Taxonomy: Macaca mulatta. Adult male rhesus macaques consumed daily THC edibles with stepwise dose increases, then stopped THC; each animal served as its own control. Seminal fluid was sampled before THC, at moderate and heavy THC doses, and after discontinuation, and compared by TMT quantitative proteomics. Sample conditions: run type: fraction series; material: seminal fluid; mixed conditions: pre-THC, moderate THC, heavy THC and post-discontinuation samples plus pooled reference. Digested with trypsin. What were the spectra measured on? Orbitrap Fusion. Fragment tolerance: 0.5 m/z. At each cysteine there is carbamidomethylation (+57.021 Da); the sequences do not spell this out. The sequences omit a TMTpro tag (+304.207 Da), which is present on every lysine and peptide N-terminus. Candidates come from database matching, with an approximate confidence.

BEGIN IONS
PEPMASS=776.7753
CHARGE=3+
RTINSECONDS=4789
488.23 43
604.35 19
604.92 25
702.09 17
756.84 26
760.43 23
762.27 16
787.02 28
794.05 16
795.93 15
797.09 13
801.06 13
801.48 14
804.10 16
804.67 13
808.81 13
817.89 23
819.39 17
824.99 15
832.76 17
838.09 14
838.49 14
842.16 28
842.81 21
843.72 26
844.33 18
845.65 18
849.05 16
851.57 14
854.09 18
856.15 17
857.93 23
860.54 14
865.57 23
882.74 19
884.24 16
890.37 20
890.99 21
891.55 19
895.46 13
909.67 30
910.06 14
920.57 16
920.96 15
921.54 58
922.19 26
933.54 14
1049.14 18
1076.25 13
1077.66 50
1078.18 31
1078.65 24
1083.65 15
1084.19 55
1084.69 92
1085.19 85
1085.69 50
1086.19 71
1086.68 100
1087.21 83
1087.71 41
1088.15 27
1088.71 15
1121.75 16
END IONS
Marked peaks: 921.54 is b11(2+); 1077.66 is b14(2+); 488.23 is y4; 760.43 is b4-H2O; 604.35 is y8(2+); 832.76 is y12(2+); 1121.75 is b7; 920.57 is y5
Proposed sequence: CISLLTESSLKPTDR - 55%